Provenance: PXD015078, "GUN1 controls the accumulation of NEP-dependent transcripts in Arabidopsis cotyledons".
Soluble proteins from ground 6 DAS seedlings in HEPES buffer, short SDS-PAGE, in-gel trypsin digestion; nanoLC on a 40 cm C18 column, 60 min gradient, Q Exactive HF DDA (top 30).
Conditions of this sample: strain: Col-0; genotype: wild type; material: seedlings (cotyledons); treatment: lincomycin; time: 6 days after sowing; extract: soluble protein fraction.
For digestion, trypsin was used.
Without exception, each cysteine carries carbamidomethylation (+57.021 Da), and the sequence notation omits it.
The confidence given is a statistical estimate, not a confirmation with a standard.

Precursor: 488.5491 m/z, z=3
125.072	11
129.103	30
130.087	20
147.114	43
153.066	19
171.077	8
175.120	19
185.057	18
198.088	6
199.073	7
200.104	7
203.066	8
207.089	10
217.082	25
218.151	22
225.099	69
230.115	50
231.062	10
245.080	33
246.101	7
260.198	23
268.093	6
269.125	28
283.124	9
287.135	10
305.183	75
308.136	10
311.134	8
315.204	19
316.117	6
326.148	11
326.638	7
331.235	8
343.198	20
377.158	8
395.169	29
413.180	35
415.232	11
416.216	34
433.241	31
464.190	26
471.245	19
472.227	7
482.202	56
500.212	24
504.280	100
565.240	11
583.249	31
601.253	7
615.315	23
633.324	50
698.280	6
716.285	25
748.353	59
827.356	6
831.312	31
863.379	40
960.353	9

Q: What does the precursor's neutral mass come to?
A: Take the m/z, subtract 1.00728, multiply what remains by 3, and you get 1462.625 Da.

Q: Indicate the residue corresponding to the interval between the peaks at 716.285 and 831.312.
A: A difference of 115.027 is observed; it matches aspartate (D), residue mass 115.027.

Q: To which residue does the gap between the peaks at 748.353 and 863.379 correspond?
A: Delta = 115.026; match: aspartate (D) (residue mass 115.027).

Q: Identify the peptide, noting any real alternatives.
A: HSTSSTDDEAQSAK
Confidence: 0.99

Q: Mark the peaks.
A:
| m/z | ion |
|---|---|
| 129.103 | y(1)-H2O |
| 130.087 | y(1)-NH3 |
| 147.114 | y(1) |
| 198.088 | b(4)-H2O++ |
| 199.073 | internal-TD-H2O |
| 200.104 | internal-AQ |
| 203.066 | internal-DD-CO |
| 207.089 | b(4)++ |
| 217.082 | internal-TD |
| 218.151 | y(2) |
| 225.099 | b(2) |
| 231.062 | internal-DD |
| 245.080 | internal-DE |
| 269.125 | internal-AQS-H2O |
| 287.135 | internal-AQS |
| 305.183 | y(3) |
| 308.136 | b(3)-H2O |
| 316.117 | internal-DEA |
| 326.148 | b(3) |
| 395.169 | b(4)-H2O |
| 413.180 | b(4) |
| 415.232 | y(4)-H2O |
| 416.216 | y(4)-NH3 |
| 433.241 | y(4) |
| 482.202 | b(5)-H2O |
| 500.212 | b(5) |
| 504.280 | y(5) |
| 583.249 | b(6)-H2O |
| 601.253 | b(6) |
| 615.315 | y(6)-H2O |
| 633.324 | y(6) |
| 698.280 | b(7)-H2O |
| 716.285 | b(7) |
| 748.353 | y(7) |
| 831.312 | b(8) |
| 863.379 | y(8) |
| 960.353 | b(9) |

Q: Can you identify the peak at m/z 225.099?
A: That peak, m/z 225.099, is b(2): the first 2 residues (HS), charge 1+.

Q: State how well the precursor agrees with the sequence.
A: The calculated m/z comes out at 488.5463, for an error of +5.6 ppm.